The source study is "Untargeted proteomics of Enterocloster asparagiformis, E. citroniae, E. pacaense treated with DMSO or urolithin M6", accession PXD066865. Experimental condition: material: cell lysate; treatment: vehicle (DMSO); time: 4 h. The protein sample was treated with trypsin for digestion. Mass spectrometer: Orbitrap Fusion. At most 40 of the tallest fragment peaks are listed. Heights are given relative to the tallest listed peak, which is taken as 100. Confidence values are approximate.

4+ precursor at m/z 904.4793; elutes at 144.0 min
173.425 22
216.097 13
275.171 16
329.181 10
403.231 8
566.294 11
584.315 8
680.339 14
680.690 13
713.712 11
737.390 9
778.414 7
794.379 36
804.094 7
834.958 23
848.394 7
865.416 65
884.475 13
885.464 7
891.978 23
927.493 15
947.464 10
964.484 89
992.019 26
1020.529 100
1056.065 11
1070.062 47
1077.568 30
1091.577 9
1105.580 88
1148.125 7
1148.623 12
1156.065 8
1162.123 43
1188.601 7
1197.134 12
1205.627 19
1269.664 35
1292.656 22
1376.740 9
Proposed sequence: ARDAGIPTFLIDREINAEGVAISQIVANNYQGAK [high]
Calculated mass: 3613.8853 Da
Mass error: +0.8 ppm
Matched intensity: 92%
Bond coverage: 20 of 33
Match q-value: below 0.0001
Protein match: D-ribose ABC transporter substrate-binding protein (WMQ36_02005, A0ABV1D021)
Location: 151-184
Protein's organism: Enterocloster hominis
Precursor neutral mass: 3613.888 Da
Stretches of unproven order: A1-D3, A4-I6, P7-E14, G32-K34
Peak identities: b19++ 1020.529 | y9+ 964.484 | b21++ 1105.580 | y8+ 865.416 | b20++ 1070.062 | b22++ 1162.123 | y7+ 794.379 | b24++ 1269.664 | y10+ 1077.568 | b18++ 992.019 | b16++ 891.978 | b15++ 834.958 | y12+ 1292.656 | y11+ 1205.627 | y3+ 275.171 | b17++ 927.493 | y6+ 680.339 | b25+++ 884.475 | b19+++ 680.690 | internal SQ 216.097 | b23-NH3++ 1197.134 | y5+ 566.294 | b20+++ 713.712 | internal ISQ 329.181 | y9-NH3+ 947.464 | b21+++ 737.390 | y31+++ 1091.577 | b6+ 584.315 | y4+ 403.231 | y8-NH3+ 848.394 | b14++ 778.414 | b23+++ 804.094 | y11-NH3+ 1188.601